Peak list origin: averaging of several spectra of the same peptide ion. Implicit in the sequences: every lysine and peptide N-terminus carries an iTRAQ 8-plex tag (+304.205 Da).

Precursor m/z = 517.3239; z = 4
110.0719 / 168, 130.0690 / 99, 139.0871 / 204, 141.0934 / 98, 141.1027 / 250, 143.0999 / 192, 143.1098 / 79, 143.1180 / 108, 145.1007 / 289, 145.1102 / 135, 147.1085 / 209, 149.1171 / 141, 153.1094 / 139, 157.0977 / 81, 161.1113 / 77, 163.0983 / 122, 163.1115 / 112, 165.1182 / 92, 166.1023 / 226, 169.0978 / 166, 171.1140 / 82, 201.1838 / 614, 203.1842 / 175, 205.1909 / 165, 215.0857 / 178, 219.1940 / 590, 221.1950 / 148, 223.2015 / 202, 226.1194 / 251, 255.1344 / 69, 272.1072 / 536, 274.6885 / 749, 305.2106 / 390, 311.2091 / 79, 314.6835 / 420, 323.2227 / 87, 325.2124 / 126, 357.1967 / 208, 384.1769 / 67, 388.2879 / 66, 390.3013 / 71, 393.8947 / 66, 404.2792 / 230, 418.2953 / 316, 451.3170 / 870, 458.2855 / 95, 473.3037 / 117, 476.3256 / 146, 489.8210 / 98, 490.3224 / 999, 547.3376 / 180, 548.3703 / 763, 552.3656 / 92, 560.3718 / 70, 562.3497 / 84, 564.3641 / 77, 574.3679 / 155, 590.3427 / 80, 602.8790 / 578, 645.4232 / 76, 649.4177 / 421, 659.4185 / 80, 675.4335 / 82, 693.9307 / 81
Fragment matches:
ion	m/z
y1 +K	451.3170
y2 +P	548.3703
y2^2	274.6885
b1 +I	418.2953
b2 +E	547.3376
b3^2 +K	490.3224
b5^2 +PA	574.3679
b6^2 +G	602.8790
b7^2 +I	659.4185
b8-18^2	693.9307
a1	390.3013
internal-PAG	226.1194
tag ion	305.2106
Ranked matches:
1. IEKPAGISNPK (very strong)
Theoretical neutral mass: 2065.2664 Da; From protein: Serine/threonine kinase YeaG (yeaG, P0ACY3); Position in protein: 540-550; Protein's organism: Escherichia coli; Order taken from the database: P4-A5, S8-N9

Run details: organism=Escherichia coli. Fragmentation type: HCD.